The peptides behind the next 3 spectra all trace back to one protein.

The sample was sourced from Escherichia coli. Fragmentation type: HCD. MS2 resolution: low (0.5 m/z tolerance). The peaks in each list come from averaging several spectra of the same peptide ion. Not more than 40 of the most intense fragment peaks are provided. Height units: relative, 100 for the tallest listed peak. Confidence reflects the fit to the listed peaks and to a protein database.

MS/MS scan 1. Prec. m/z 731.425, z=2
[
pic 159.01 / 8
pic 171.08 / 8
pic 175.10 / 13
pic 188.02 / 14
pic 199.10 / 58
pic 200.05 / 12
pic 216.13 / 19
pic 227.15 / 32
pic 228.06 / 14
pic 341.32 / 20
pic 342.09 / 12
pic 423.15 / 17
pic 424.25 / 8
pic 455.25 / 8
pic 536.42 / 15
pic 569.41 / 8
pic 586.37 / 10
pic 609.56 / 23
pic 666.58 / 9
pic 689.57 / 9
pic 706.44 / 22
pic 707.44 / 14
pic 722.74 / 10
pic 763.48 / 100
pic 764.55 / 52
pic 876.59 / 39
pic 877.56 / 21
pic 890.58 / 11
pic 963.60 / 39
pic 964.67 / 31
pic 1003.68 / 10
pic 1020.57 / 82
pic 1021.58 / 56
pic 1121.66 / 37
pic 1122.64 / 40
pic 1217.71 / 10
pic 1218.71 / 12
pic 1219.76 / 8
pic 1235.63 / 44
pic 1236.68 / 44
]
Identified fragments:
y1 +R 175.10
y3 +TF 423.15
y4 +L 536.42
y6 +GI 706.44
y7 +G 763.48
y8 +L 876.59
y9 +S 963.60
y10 +G 1020.57
y11 +T 1121.66
y12 +N 1235.63
b2 +LL 227.15
b3 +N 341.32
b6 +TGS 586.37
y12-H2O 1217.71
y12-NH3 1218.71
y12-H2O 2+ 609.56
b6-NH3 569.41
b12-H2O 1122.64
a2 199.10
parent-H2O 2+ 722.74
y7 isotope 764.55
y8 isotope 877.56
y9 isotope 964.67
y10 isotope 1021.58
y12-NH3 isotope 1219.76
Top hit: LLNTGSLGGILTFR [99%]

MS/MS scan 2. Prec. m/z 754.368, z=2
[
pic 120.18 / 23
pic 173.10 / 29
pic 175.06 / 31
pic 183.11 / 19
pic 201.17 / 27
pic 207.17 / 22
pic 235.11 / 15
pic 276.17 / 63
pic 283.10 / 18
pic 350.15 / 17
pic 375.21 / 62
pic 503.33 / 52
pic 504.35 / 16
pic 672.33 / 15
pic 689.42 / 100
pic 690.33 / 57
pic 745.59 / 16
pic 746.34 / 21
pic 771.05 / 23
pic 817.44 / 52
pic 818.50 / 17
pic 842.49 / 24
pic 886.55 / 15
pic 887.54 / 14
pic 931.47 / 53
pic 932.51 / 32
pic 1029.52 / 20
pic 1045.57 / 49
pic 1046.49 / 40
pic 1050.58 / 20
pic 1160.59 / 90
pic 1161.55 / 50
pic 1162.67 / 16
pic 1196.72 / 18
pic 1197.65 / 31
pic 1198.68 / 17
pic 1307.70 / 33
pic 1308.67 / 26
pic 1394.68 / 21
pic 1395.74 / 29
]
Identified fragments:
y1 +R 175.06
y2 +T 276.17
y3 +V 375.21
y4 +Q 503.33
y5 +W 689.42
y6 +Q 817.44
y7 +N 931.47
y8 +N 1045.57
y9 +D 1160.59
y10 +F 1307.70
y11 +S 1394.68
b2 +IS 201.17
y5-NH3 672.33
b2-H2O 183.11
a2 173.10
parent-H2O 2+ 745.59
imm. F 120.18
y4 isotope 504.35
y5 isotope 690.33
y6 isotope 818.50
y7 isotope 932.51
y8 isotope 1046.49
y9 isotope 1161.55
y10 isotope 1308.67
Top hit: ISFDNNQWQVTR [99%]

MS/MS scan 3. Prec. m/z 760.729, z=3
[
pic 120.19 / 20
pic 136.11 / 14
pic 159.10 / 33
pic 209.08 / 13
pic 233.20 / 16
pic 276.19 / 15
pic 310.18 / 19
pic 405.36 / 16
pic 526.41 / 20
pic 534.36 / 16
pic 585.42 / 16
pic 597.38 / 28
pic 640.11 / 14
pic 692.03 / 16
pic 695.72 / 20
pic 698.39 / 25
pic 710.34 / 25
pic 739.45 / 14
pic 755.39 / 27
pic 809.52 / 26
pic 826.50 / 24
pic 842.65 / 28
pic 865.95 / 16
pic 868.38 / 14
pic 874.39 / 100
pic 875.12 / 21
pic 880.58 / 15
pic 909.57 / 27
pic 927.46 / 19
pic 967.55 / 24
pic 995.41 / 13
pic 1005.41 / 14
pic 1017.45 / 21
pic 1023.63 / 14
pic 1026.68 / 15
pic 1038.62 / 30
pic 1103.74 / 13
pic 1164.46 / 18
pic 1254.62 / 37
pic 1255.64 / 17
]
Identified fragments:
y2 +YK 310.18
y4 +TD 526.41
y5 +A 597.38
y6 +L 710.34
y7 +V 809.52
y7 2+ 405.36
y8 +A 880.58
y9 +S 967.55
y10 +A 1038.62
y12 +TD 1254.62
b6 585.42
b7 +I 698.39
b8 +G 755.39
b9 +A 826.50
b10 +T 927.46
b11 +V 1026.68
b18 2+ 842.65
y18-H2O 2+ 875.12
b10-H2O 909.57
b15-H2O 2+ 692.03
imm. Y 136.11
y12 isotope 1255.64
Top hit: NKGDVAIGATVTDASAVLATDYK [99%]

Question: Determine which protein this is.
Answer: Flagellar hook-associated protein 1 (flgK, P33235).

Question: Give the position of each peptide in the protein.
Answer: LLNTGSLGGILTFR (274-287), NKGDVAIGATVTDASAVLATDYK (341-363), ISFDNNQWQVTR (364-375).

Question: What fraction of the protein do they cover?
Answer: Sequence coverage: 49/547 residues, 9%.